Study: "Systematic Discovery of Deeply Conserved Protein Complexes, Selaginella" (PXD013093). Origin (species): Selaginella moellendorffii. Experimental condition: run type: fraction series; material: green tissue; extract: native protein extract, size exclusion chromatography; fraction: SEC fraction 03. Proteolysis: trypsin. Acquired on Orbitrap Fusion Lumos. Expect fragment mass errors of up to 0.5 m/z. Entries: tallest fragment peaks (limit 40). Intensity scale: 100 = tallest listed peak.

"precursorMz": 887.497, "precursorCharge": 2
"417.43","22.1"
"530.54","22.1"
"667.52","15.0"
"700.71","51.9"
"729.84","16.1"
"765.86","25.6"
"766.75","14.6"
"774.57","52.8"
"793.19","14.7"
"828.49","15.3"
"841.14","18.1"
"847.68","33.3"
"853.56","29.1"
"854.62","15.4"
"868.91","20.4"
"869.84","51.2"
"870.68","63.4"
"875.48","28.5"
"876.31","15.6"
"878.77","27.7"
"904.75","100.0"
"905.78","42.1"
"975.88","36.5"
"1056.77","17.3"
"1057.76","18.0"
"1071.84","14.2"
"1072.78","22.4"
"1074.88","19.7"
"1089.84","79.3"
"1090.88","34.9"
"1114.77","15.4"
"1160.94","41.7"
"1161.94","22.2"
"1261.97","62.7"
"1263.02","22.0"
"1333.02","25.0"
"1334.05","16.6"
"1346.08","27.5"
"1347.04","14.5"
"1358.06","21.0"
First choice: LISQATANAGFGLIELR
Conf.: 0.99
Next best: none close
Modifications: none
Elemental formula: C79H132N22O24
Theoretical neutral mass: 1772.9785 Da
Share of listed intensity explained: 77%
From protein: Prohibitin (SELMODRAFT_144735, D8QQF5)
Position in protein: 227-243
Organism: Selaginella moellendorffii
Peak assignments: {"417.43": "y_3", "530.54": "y_4", "667.52": "b_7-H2O", "700.71": "y_6", "765.86": "y_15-H2O++", "774.57": "y_15++", "847.68": "y_7", "870.68": "b_9", "878.77": "precursor-H2O++", "904.75": "y_8", "905.78": "y_8 isotope", "975.88": "y_9", "1056.77": "b_11-H2O", "1057.76": "b_11-NH3", "1071.84": "y_10-H2O", "1072.78": "y_10-NH3", "1074.88": "b_11", "1089.84": "y_10", "1090.88": "y_10 isotope", "1114.77": "b_12-NH3", "1160.94": "y_11", "1161.94": "y_11 isotope", "1261.97": "y_12", "1263.02": "y_12 isotope", "1333.02": "y_13", "1334.05": "y_13 isotope", "1358.06": "b_14"}